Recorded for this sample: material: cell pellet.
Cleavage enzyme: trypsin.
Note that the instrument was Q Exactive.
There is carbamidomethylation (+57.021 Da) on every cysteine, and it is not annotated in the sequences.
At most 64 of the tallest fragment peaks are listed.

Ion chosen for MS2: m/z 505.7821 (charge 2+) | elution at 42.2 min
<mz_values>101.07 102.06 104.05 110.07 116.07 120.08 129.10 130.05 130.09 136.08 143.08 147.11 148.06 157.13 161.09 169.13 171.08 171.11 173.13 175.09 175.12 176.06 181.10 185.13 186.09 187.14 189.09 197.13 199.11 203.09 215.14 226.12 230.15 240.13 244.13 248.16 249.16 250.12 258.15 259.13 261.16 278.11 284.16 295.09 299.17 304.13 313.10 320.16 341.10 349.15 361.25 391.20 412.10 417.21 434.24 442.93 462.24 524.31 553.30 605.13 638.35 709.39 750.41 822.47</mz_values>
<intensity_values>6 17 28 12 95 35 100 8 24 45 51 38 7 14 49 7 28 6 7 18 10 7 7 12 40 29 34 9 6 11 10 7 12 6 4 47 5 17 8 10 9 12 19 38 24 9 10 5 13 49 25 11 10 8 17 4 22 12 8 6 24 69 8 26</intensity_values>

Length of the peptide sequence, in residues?
Its length is 9 residues.

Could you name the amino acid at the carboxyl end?
Lysine (K).

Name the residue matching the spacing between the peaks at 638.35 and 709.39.
The step is 71.04; alanine (A) has residue mass 71.04 and matches it.

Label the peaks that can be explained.
147.11 = y_1, 248.16 = y_2, 361.25 = y_3, 524.31 = y_4, 638.35 = y_5, 709.39 = y_6, 822.47 = y_7, 189.09 = b_2, 129.10 = y_1-H2O, 130.09 = y_1-NH3, 230.15 = y_2-H2O, 171.08 = b_2-H2O, 284.16 = b_3-H2O, 161.09 = a_2, 299.17 = internal LAN, 349.15 = internal ANY, 391.20 = internal NYL, 462.24 = internal LANY, 136.08 = immonium Y

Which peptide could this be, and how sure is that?
STLANYLTK
Chance of being right: 99%
Other possibilities: none